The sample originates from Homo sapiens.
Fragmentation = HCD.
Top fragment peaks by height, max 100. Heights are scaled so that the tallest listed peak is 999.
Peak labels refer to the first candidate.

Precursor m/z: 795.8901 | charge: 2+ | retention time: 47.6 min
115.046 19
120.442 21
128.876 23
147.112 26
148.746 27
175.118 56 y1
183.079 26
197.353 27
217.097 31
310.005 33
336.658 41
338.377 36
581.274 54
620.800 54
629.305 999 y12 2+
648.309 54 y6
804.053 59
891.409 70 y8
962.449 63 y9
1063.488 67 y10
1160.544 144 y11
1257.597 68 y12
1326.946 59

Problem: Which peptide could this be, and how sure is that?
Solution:
- YGLPPTAGWGMGIDR	0.99

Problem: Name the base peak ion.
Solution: That's y12 2+ at m/z 629.305, in other words the last 12 residues (PPTAGWGMGIDR), charge 2+.

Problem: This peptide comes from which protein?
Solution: Lysine--tRNA ligase (KARS1, Q15046), residues 539 to 553.

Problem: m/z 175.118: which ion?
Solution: That's y1 at m/z 175.118, in other words the last residue (R), charge 1+.

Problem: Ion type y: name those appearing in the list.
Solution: y1, y6, y8, y9, y10, y11 and y12.